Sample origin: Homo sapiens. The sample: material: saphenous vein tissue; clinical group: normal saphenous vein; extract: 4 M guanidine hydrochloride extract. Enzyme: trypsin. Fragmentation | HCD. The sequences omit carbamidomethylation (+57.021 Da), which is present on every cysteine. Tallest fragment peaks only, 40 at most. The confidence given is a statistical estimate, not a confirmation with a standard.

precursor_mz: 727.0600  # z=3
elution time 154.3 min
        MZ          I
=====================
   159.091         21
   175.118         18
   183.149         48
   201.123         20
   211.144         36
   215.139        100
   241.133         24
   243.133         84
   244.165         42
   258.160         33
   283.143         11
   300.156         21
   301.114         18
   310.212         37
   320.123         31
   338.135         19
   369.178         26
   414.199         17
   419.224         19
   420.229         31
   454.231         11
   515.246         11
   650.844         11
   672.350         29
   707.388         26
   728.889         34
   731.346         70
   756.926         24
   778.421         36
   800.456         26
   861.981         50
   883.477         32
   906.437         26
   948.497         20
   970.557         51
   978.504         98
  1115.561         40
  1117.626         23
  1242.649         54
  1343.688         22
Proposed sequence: LEGNPIVLGK[Carbamyl]HPNSFICLK (confidence 95%)
PTMs: carbamylation on K10; Monoisotopic mass: 2178.1619 Da; Mass error: -1.7 ppm; Share of listed intensity explained: 51%; Source protein: Mimecan (OGN, P20774); Protein's organism: Homo sapiens
Ion assignments: 215.139 a2, 978.504 y8, 243.133 b2, 183.149 int. PI-CO, 1115.561 y9, 310.212 int. PIV, 778.421 y13^2, 211.144 int. PI, 728.889 y12^2, 883.477 y15^2, 420.229 y3, 672.350 y11^2, 1343.688 y11, 300.156 b3, 301.114 int. EGN, 414.199 b4